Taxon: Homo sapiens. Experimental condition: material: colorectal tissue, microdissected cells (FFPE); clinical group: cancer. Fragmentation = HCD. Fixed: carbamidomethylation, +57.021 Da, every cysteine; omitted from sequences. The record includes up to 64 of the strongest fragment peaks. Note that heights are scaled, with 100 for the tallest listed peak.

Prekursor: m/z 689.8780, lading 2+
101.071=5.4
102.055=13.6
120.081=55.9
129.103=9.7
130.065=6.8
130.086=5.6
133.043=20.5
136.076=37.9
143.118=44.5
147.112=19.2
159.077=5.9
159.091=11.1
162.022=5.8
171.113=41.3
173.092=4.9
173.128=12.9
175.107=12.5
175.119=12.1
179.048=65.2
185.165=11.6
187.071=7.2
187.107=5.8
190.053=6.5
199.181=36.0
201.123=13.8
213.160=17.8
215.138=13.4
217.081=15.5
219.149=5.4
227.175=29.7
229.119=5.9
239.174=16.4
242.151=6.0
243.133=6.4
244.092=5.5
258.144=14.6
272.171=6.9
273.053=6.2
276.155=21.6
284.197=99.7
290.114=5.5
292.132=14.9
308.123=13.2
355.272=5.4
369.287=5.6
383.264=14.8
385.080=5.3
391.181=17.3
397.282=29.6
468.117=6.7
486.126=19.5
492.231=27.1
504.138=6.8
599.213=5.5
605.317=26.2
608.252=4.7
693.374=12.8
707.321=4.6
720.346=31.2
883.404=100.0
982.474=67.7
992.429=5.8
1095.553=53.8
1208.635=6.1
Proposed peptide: GIILVYDITDEK 99%
Formula: C63H103N13O21; Calculated monoisotopic mass: 1377.7391 Da; Precursor mass error: +1.7 ppm; Intensity explained: 66%; Protein: Ras-related protein Rab-13 (RAB13, P51153); Protein positions: 83-94; Organism: Homo sapiens; Neutral mass: 1377.741 Da; Residues the ladder does not order: G1-I2
Assignments: 883.40 [y7] | 284.20 [b3] | 982.47 [y8] | 1095.55 [y9] | 143.12 [a2] | 171.11 [b2] | 136.08 [immonium Y] | 199.18 [int(II-CO)] | 720.35 [y6] | 227.18 [int(II)] | 397.28 [b4] | 492.23 [y4] | 605.32 [y5] | 276.16 [y2] | 147.11 [y1] | 213.16 [int(LV)] | 391.18 [y3] | 217.08 [int(TD)] | 258.14 [y2-H2O] | 201.12 [int(DI-CO)] | 102.06 [immonium E] | 215.14 [int(IT)] | 185.17 [int(LV-CO)] | 129.10 [y1-H2O] | 1208.64 [y10] | 229.12 [int(DI)] | 130.09 [y1-NH3] | 369.29 [a4]